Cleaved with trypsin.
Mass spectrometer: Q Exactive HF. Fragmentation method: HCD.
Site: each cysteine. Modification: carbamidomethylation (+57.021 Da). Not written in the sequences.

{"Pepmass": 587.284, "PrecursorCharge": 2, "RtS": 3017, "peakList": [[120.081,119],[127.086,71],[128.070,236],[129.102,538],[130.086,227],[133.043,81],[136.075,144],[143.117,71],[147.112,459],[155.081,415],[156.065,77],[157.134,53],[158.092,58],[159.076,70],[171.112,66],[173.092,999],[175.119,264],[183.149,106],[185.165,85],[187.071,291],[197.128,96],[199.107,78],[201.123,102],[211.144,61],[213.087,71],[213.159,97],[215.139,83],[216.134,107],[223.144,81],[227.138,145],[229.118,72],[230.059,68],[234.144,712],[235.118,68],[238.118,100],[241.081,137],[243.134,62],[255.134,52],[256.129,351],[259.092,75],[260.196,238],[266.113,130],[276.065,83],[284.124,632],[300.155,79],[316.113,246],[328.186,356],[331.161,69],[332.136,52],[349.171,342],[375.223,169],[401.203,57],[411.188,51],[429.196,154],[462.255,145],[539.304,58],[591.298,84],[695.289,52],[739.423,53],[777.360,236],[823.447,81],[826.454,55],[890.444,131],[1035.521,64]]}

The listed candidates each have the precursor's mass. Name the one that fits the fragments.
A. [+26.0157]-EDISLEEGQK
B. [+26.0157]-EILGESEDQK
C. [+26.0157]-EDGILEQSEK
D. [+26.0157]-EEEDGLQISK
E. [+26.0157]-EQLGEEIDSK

E
b and y ions that find a matching peak: 2 for A, 2 for B, 2 for C, 3 for D and 9 for E.

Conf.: strong, 90%
Fragment matches: 128.070 a1+, 129.102 y1-H2O+, 130.086 y1-NH3+, 147.112 y1+, 156.065 b1+, 216.134 y2-H2O+, 234.144 y2+, 256.129 a2+, 266.113 b2-H2O+, 284.124 b2+, 300.155 internal LGE, 316.113 internal GEE, 331.161 y3-H2O+, 349.171 y3+, 429.196 internal LGEE, 462.255 y4+, 591.298 y5+, 695.289 b6-NH3+, 777.360 y7+, 890.444 y8+